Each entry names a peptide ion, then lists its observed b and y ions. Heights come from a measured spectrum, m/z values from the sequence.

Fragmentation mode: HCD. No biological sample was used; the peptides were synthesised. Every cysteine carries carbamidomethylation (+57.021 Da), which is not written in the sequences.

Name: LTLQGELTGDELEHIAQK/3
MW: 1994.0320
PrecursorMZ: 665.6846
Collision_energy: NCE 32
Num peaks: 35
147.113 247 y1
215.139 999 b2
275.171 157 y2
298.679 41 y5^2
328.223 21 b3
346.208 575 y3
363.201 14 y6^2
419.743 44 y7^2
456.282 61 b4
459.293 223 y4
484.264 63 y8^2
541.777 46 y9^2
570.288 272 y10^2
596.352 341 y5
620.812 494 y11^2
642.346 40 b6
677.354 296 y12^2
725.394 235 y6
741.875 78 y13^2
755.430 9 b7
770.386 700 y14^2
825.423 209 b15^2
834.415 182 y15^2
838.478 148 y7
856.477 5 b8
890.957 171 y16^2
941.481 59 y17^2
967.521 124 y8
1028.526 6 b10
1082.548 85 y9
1139.569 359 y10
1240.617 286 y11
1353.701 88 y12
1482.743 12 y13
1539.765 69 y14

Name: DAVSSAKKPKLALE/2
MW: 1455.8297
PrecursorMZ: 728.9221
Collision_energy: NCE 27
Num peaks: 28
148.060 80 y1
187.071 201 b2
261.145 108 y2
286.140 184 b3
332.182 30 y3
373.172 88 b4
445.266 29 y4
499.324 18 y9^2
506.793 31 b10^2
531.241 50 b6
542.840 51 y10^2
563.335 88 b11^2
586.356 275 y11^2
598.854 338 b12^2
635.890 205 y12^2
655.396 999 b13^2
670.413 258 y6
671.409 205 y13^2
787.431 139 b8
798.508 144 y7
884.484 16 b9
926.603 127 y8
997.640 93 y9
1012.579 41 b10
1084.672 96 y10
1125.663 48 b11
1171.704 180 y11
1196.700 31 b12

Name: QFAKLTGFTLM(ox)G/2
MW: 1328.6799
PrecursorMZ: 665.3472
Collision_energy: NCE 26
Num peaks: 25
223.075 999 y2
276.134 92 b2
336.159 248 y3
347.171 55 b3
437.206 121 y4
447.248 10 b8^2
475.266 45 b4
497.771 115 b9^2
527.784 12 y10^2
554.313 79 b10^2
584.275 23 y5
588.350 55 b5
601.318 12 y11^2
627.831 63 b11^2
641.296 61 y6
689.398 70 b6
742.344 59 y7
746.420 26 b7
855.428 29 y8
893.488 97 b8
983.523 55 y9
994.536 173 b9
1054.560 170 y10
1107.620 245 b10
1201.629 24 y11

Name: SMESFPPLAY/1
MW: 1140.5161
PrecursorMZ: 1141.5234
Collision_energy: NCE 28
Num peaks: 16
182.081 1 y1
219.080 10 b2
253.118 2 y2
348.122 12 b3
366.202 2 y3
435.154 12 b4
463.255 32 y4
560.308 999 y5
582.223 9 b5
679.276 12 b6
707.376 23 y6
776.328 4 b7
794.408 1 y7
889.412 22 b8
923.451 1 y8
960.450 33 b9

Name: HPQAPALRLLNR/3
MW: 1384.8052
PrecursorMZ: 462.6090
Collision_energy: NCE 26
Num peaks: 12
175.119 19 y1
235.119 88 b2
402.246 5 y3
434.215 4 b4
436.248 5 b8^2
476.806 56 y8^2
512.325 134 y9^2
515.330 15 y4
576.354 232 y10^2
602.305 47 b6
606.354 15 b11^2
624.880 999 y11^2